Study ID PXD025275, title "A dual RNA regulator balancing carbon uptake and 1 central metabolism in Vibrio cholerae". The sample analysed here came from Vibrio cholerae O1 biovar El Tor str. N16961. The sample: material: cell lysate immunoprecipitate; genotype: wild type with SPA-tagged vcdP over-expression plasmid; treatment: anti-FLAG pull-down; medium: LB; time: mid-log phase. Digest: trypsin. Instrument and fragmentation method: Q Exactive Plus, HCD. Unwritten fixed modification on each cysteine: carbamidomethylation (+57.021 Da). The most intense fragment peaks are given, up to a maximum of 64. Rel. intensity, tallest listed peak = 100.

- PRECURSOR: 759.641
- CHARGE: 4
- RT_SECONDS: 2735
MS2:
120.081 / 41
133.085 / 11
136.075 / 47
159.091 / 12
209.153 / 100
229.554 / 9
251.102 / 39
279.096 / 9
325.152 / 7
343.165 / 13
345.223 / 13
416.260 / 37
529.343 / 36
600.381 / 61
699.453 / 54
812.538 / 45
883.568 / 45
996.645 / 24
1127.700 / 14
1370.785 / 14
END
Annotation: imm F = 120.08, imm Y = 136.08, imm W = 159.09, a2 = 251.10, b2 = 279.10, y3 = 345.22, y4 = 416.26, y5 = 529.34, y6 = 600.38, y7 = 699.45, y8 = 812.54, y9 = 883.57, y10 = 996.65, y11 = 1127.70, y13 = 1370.79
Putative peptide: DYSFAESVVYGFGSGVGWMLAIVALAGIR
P(correct): 90%
Other possibilities: none
Modifications: none
Chemical formula: C142H211N33O39S
Calculated mass: 3034.5263 Da
Share of listed intensity explained: 78%
Cleavages seen: 11 of 28
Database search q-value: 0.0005
Protein's organism: Vibrio cholerae
Observed mass: 3034.535 Da
Order taken from the database: D1-Y2, S3-V16, G17-W18, G27-R29